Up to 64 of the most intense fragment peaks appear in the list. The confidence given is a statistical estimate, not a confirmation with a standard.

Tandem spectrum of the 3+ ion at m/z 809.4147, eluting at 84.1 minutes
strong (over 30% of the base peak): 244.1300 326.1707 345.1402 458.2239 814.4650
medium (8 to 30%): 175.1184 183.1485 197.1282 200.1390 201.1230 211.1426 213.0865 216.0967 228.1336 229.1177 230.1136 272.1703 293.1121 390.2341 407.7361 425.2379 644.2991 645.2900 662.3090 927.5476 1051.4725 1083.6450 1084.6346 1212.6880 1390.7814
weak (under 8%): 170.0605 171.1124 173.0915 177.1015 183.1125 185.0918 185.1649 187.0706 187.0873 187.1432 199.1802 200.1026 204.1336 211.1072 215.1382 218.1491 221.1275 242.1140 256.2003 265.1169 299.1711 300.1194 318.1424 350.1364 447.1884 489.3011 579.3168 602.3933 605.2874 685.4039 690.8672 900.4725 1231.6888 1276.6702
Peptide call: (cam)-TGELFGFQNYEGVIPDIVTAAK [moderate]
Measured neutral mass: 2425.222 Da
Matched peaks:
173.0915  int(TA)
183.1485  int(IP-CO)
185.0918  int(PD-CO)
187.0706  int(GE)
200.1390  y2-H2O
201.1230  y2-NH3
211.1426  int(IP)
213.0865  int(PD)
216.0967  b2
218.1491  y2
229.1177  int(DI)
244.1300  int(TAA)
265.1169  int(YE-CO)
293.1121  int(YE)
326.1707  int(IPD)
345.1402  b3
350.1364  int(YEG)
390.2341  y4
407.7361  y8++
425.2379  int(VIPD)
458.2239  b4
489.3011  y5
605.2874  b5
644.2991  b6-H2O
662.3090  b6
814.4650  y8
927.5476  y9
1051.4725  b9
1083.6450  y11
1212.6880  y12

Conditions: The sample comes from Phaeodactylum tricornutum. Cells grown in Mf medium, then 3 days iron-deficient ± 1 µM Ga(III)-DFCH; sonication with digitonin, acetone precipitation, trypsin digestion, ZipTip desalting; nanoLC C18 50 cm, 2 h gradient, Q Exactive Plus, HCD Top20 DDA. The proteins had been digested by trypsin. Measured on Q Exactive Plus.